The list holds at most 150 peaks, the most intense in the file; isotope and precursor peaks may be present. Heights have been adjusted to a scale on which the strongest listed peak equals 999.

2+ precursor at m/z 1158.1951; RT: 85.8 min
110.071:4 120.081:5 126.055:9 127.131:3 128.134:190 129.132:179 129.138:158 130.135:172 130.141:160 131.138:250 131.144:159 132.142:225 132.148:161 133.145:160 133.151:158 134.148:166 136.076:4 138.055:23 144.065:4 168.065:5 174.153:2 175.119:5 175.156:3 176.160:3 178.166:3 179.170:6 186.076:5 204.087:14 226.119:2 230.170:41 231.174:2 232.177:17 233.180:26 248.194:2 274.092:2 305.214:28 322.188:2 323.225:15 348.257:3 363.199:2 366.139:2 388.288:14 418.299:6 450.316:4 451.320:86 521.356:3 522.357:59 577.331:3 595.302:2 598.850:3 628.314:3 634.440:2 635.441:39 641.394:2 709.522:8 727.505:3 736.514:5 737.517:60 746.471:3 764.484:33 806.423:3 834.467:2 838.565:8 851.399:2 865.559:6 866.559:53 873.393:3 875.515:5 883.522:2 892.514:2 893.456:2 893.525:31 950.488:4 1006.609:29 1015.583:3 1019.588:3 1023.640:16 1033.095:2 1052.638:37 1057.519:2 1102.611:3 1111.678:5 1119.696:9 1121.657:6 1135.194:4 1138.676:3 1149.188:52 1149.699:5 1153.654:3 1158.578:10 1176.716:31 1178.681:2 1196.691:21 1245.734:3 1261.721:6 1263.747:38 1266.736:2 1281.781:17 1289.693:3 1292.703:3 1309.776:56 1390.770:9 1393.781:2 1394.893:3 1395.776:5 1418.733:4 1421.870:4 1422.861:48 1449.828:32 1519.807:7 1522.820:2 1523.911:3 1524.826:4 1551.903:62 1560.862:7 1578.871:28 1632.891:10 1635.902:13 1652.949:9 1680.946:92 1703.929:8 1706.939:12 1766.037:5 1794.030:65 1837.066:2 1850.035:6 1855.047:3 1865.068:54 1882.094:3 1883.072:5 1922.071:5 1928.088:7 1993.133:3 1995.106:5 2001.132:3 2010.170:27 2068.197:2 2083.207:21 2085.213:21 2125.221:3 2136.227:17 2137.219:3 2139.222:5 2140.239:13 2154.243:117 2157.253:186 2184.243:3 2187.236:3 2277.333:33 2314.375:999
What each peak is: 451.320 = y1, 522.357 = y2, 635.441 = y3, 764.484 = y4, 893.525 = y5, 1006.609 = y6, 1119.696 = y7, 1176.716 = y8, 1263.747 = y9, 1449.828 = y10, 1578.871 = y11, 737.517 = b1, 866.559 = b2, 1052.638 = b3, 1196.691 = b5, 1309.776 = b6, 1422.861 = b7, 1551.903 = b8, 1680.946 = b9, 1794.030 = b10, 1865.068 = b11, 746.471 = y4-H2O, 875.515 = y5-H2O, 1245.734 = y9-H2O, 1560.862 = y11-H2O, 1121.657 = b4-H2O, 1178.681 = b5-H2O, 709.522 = a1, 838.565 = a2, 1281.781 = a6, 1523.911 = a8, 1652.949 = a9, 1766.037 = a10, 1837.066 = a11, 1149.188 = precursor-H2O++, 305.214 = whole tag, 127.131 = tag reporter, 128.134 = tag reporter, 129.132 = tag reporter, 129.138 = tag reporter, 130.135 = tag reporter, 130.141 = tag reporter, 131.138 = tag reporter, 131.144 = tag reporter, 132.142 = tag reporter, 132.148 = tag reporter, 133.145 = tag reporter, 133.151 = tag reporter, 134.148 = tag reporter, 1149.699 = precursor-H2O++ isotope
Matches: {"[TMTpro]-K[TMTpro]EWSGLLEELAK[TMTpro]": 0.99}
Modifications: a TMTpro tag on the N-terminus, a TMTpro tag on K1 and a TMTpro tag on K12
Calculated monoisotopic mass: 2314.3718 Da
Backbone bonds with an ion: 11 of 11
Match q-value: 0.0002
Protein's organism: Rattus norvegicus

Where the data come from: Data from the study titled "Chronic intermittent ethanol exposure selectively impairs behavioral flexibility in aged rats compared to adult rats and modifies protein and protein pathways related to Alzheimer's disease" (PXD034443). Sample species: Rattus norvegicus. Sample details: material: hippocampus; time: aged (70 weeks old at start); tmt mix: ethanol gavage and water gavage rats; fraction: 11. Proteins were cut into peptides with trypsin. Instrument used: Q Exactive HF.